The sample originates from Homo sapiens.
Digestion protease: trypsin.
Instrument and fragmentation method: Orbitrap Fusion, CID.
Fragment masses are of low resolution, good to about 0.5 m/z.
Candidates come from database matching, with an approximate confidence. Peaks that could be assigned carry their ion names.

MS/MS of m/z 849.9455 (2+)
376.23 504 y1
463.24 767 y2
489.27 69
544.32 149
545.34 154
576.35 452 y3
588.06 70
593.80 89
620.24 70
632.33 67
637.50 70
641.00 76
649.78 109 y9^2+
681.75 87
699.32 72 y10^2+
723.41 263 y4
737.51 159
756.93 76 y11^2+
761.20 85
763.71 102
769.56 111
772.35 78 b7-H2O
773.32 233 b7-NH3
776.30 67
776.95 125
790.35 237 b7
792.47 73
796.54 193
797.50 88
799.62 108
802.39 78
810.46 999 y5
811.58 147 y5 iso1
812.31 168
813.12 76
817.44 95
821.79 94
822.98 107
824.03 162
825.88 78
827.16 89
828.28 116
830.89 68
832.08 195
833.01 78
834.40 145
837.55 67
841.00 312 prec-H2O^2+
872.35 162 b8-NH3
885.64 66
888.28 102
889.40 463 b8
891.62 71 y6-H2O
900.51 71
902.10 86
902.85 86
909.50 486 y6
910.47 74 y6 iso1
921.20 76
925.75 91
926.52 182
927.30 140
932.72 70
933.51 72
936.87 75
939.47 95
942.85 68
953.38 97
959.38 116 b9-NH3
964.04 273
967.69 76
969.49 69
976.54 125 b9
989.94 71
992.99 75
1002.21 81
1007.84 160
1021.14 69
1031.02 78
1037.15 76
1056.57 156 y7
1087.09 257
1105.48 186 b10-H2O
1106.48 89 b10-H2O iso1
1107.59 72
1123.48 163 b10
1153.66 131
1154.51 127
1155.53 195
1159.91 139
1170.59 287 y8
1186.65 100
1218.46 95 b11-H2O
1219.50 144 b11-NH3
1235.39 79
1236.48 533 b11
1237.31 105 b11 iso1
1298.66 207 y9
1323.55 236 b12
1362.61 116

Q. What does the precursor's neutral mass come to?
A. Applying (m/z − 1.00728) × 2 yields 1697.876 Da.

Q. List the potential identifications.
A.
  DADVQNFVSFISK(tmt) (confident)

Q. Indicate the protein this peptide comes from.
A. Enoyl-CoA delta isomerase 1, mitochondrial (ECI1, P42126), residues 271 to 283.

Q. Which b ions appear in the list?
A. b7, b8, b9, b10, b11 and b12.

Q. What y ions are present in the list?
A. y1, y2, y3, y4, y5, y6, y7, y8, y9, y10 and y11.

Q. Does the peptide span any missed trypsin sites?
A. None present.